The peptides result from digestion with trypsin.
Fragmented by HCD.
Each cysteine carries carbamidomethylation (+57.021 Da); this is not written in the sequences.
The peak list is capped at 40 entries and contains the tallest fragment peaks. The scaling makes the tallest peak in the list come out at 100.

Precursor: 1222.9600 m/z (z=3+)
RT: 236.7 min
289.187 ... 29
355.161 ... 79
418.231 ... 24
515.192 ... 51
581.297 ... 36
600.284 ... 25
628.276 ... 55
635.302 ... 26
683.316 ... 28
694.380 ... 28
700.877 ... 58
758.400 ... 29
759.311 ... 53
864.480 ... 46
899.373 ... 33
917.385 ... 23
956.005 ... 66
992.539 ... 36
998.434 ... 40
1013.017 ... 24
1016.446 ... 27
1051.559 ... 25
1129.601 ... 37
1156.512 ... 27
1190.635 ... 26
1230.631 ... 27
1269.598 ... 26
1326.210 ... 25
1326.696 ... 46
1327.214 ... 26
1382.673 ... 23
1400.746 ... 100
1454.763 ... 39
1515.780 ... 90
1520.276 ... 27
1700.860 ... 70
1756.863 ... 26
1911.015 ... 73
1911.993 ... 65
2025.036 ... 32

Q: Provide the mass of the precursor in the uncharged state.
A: Applying (m/z − 1.00728) × 3 yields 3665.858 Da.

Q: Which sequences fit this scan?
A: PQECLMGTVGTLLLENPLGQN[Deamidated]GLTHQGLLYEAAK (0.99)

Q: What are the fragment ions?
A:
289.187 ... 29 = y3
355.161 ... 79 = b3
418.231 ... 24 = y4
515.192 ... 51 = b4
581.297 ... 36 = y5
600.284 ... 25 = a5
628.276 ... 55 = b5
635.302 ... 26 = unassigned
683.316 ... 28 = unassigned
694.380 ... 28 = y6
700.877 ... 58 = y13++
758.400 ... 29 = y14++
759.311 ... 53 = b6
864.480 ... 46 = y8
899.373 ... 33 = b8-H2O
917.385 ... 23 = b8
956.005 ... 66 = y18++
992.539 ... 36 = y9
998.434 ... 40 = b9-H2O
1013.017 ... 24 = y19++
1016.446 ... 27 = b9
1051.559 ... 25 = unassigned
1129.601 ... 37 = y10
1156.512 ... 27 = b11-H2O
1190.635 ... 26 = y22++
1230.631 ... 27 = y11
1269.598 ... 26 = b12-H2O
1326.210 ... 25 = y25++
1326.696 ... 46 = y12-NH3
1327.214 ... 26 = unassigned
1382.673 ... 23 = b13-H2O
1400.746 ... 100 = y13
1454.763 ... 39 = y28++
1515.780 ... 90 = y14
1520.276 ... 27 = y29++
1700.860 ... 70 = y16
1756.863 ... 26 = b16
1911.015 ... 73 = y18
1911.993 ... 65 = unassigned
2025.036 ... 32 = y19